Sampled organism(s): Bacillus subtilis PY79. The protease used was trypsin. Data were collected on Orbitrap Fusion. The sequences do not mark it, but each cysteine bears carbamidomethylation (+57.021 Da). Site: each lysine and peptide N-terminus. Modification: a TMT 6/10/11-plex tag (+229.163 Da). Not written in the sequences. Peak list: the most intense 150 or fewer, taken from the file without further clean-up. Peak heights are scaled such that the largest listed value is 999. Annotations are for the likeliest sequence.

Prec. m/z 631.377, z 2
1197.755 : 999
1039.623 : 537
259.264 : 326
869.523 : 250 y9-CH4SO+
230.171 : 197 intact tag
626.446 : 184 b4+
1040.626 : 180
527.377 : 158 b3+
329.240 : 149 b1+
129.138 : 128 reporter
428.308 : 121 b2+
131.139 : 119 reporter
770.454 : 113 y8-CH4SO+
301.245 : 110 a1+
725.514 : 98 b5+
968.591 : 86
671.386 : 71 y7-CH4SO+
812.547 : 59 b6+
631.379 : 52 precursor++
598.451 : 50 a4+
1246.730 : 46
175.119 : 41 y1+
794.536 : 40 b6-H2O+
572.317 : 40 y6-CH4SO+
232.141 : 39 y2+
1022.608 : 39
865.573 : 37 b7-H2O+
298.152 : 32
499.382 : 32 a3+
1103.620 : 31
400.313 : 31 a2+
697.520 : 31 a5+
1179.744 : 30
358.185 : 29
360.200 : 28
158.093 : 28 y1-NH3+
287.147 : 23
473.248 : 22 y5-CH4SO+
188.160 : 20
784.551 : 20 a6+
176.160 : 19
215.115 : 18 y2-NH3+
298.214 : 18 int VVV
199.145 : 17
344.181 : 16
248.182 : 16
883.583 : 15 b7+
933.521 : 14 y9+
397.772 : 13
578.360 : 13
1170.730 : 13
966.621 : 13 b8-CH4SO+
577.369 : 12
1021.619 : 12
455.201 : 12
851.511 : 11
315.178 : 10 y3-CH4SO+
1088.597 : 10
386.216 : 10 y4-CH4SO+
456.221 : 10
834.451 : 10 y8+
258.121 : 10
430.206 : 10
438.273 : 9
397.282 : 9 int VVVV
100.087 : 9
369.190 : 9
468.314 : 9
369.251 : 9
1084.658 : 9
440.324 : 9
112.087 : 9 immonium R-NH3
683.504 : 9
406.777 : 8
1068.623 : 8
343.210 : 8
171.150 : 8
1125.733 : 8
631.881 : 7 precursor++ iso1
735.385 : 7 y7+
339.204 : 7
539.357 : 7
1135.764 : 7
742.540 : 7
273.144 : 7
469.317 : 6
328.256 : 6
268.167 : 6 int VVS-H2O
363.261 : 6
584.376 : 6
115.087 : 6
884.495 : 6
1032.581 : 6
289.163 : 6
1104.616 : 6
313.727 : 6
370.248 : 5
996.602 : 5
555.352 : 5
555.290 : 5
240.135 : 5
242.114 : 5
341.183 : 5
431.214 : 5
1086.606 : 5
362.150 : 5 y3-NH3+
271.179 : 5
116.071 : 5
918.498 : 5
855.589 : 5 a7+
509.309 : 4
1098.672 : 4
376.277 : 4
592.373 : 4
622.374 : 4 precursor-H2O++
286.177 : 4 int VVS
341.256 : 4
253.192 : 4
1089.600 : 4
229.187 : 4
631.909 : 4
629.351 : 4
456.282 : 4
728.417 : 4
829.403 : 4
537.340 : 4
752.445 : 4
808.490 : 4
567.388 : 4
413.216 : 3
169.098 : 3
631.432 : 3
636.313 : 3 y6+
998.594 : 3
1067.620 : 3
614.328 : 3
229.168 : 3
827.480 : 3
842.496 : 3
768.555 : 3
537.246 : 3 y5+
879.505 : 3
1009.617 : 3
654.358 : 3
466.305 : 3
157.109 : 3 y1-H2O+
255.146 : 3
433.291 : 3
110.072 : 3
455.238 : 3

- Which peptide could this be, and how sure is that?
  VVVVVSAM[+15.9949]GR
Confidence in the match: high
Lower-ranked matches: none in contention

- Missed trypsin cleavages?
  No.

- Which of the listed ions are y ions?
  y1, y2, y5, y6, y7, y8 and y9.